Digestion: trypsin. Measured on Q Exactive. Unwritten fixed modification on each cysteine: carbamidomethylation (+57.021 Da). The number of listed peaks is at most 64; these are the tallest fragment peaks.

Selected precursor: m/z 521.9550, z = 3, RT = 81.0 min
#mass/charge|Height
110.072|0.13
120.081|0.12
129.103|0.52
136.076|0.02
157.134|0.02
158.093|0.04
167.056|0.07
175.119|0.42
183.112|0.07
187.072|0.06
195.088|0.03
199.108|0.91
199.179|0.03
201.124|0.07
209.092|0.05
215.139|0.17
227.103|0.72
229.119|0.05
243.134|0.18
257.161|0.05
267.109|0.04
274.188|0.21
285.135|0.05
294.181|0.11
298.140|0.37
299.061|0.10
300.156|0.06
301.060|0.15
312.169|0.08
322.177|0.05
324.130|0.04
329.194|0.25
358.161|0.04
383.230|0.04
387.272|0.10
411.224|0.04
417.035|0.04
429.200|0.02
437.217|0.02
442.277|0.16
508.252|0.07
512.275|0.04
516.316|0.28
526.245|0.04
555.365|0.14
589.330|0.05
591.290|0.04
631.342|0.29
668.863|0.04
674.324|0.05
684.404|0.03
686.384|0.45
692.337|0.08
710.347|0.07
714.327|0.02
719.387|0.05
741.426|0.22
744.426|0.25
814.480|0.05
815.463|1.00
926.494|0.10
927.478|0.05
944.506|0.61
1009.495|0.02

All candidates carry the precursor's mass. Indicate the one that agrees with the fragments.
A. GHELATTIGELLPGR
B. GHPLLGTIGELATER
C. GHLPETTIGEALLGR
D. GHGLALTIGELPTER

The answer is A. Number of matched b and y ions: 12 for A, 3 for B, 2 for C and 2 for D.

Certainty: 99%
Peaks accounted for:
- imm(H), 110.07
- y1-17, 158.09
- y1, 175.12
- b2, 195.09
- y3-17, 312.17
- b3, 324.13
- y3, 329.19
- b4, 437.22
- y4, 442.28
- b5, 508.25
- y5, 555.37
- b6-18, 591.29
- y6, 684.40
- b7-18, 692.34
- b7, 710.35
- y7, 741.43
- b10, 1009.50